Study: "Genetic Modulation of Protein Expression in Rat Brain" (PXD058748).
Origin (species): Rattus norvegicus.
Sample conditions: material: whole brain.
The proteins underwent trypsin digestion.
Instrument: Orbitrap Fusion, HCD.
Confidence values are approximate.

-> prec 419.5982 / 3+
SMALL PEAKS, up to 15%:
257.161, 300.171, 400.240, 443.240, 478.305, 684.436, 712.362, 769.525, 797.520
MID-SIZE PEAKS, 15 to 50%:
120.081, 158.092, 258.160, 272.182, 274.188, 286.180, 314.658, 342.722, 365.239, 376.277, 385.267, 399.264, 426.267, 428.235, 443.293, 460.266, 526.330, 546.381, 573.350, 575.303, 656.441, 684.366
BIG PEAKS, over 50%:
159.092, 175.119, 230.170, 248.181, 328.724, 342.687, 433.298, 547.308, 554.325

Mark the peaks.
158.092 y1-17, 159.092 immonium W, 175.119 y1, 230.170 whole tag, 257.161 y2-17, 274.188 y2, 286.180 b3(2+), 342.722 b4(2+), 399.264 b5(2+), 426.267 b2-17, 443.240 y3-17, 443.293 b2, 460.266 y3, 554.325 b3-17, 573.350 y4, 656.441 a4, 684.436 b4, 769.525 a5, 797.520 b5

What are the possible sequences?
[TMT6plex]-RGQILWVR 98%